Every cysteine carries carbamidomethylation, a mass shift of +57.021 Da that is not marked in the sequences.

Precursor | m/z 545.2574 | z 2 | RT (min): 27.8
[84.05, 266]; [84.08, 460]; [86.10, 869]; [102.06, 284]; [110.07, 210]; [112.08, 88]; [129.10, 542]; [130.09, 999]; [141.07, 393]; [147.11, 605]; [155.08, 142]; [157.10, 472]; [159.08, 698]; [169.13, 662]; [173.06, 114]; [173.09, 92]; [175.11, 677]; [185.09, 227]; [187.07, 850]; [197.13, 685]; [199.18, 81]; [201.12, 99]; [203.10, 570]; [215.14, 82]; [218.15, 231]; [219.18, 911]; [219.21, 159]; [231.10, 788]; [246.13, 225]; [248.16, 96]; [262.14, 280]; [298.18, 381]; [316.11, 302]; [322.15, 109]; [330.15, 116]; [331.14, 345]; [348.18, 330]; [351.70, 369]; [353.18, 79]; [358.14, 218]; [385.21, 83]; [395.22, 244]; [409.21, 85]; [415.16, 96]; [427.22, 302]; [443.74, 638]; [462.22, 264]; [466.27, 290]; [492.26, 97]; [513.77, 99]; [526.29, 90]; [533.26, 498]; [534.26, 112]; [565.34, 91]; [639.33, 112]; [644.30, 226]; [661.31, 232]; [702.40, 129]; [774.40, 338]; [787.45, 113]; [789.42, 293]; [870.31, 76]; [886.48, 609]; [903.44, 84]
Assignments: 84.05 = E-H2O immonium, 84.08 = K-NH3 immonium, 86.10 = L/I immonium, 102.06 = E immonium, 129.10 = y1-H2O, 130.09 = y1-NH3, 147.11 = y1, 159.08 = a2, 187.07 = b2, 262.14 = y2, 316.11 = b3, 322.15 = y6-H2O 2+, 462.22 = y4, 533.26 = y5, 661.31 = y6, 774.40 = y7, 903.44 = y8
Candidate: GEELQAAEDK (secure, 99%)
Mods: none; Molecular formula: C44H72N12O20; Monoisotopic mass: 1088.4986 Da; Explained intensity: 38%; Bonds covered: 7 of 9; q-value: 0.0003; Observed mass: 1088.500 Da

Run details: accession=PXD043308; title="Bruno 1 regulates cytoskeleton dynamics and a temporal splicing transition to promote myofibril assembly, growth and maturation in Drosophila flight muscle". In terms of species, the sample is from Drosophila melanogaster. Sample conditions: material: flight muscle. Digestion enzyme: trypsin. Fragmentation by HCD; spectra measured on Q Exactive HF.